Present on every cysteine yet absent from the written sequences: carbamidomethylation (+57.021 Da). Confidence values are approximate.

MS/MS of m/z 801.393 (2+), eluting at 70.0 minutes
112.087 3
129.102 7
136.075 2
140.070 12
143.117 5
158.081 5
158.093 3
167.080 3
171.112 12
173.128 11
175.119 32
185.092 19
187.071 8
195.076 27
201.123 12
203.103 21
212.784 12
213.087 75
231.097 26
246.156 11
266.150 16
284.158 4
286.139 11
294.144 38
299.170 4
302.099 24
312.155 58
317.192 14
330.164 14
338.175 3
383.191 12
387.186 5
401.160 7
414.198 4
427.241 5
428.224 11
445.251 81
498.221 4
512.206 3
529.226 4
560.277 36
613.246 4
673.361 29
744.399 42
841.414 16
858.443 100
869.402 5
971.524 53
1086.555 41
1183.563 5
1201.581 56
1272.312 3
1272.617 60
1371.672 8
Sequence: no confident match

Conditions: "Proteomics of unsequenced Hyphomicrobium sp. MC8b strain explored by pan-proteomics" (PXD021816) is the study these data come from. In terms of species, the sample is from Hyphomicrobium sp. MC8b. The sample: strain: MC8b; material: cells; medium: mineral minimal medium; time: exponential phase; genome: PRJEB40967. Enzymatic digestion was performed using trypsin. Measurements were performed with Q Exactive HF as the instrument.